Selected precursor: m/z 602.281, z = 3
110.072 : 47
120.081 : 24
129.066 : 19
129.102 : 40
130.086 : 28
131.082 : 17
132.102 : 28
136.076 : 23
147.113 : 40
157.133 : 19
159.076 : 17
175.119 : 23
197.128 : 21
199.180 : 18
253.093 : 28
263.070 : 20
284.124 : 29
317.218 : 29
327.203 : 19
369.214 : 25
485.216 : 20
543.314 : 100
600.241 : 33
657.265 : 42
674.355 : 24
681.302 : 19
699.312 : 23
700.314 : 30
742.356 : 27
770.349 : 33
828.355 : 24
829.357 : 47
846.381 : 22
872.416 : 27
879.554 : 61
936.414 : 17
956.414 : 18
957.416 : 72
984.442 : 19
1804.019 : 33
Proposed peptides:
1. ASVM[Oxidation]HDIVDM[Oxidation]MPEGIK, 0.95
Modifications: oxidation on M4 and oxidation on M10; Molecular formula: C75H125N19O26S3; Monoisotopic mass: 1803.8205 Da; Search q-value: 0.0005
What each peak is: 110.072 [immonium H]; 129.102 [y1-H2O]; 130.086 [y1-NH3]; 131.082 [a2]; 147.113 [y1]; 159.076 [b2]; 284.124 [PEG internal]; 317.218 [y3]; 543.314 [y5]; 657.265 [b6]; 674.355 [y6]; 742.356 [a7]; 770.349 [b7]; 872.416 [y8-CH4SO]; 936.414 [y8]; 984.442 [b9]

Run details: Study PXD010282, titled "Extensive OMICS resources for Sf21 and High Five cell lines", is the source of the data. Organisms in this study: Spodoptera frugiperda and Trichoplusia ni. Sample details: strain: Sf21; material: cells; extract: tryptic peptides, high pH reversed-phase prefractionated; method: MaxQuant Andromeda peak list, HCD FTMS. For digestion, trypsin was used. Multiply charged fragments may be listed at their singly charged m/z, since the data were charge-deconvoluted.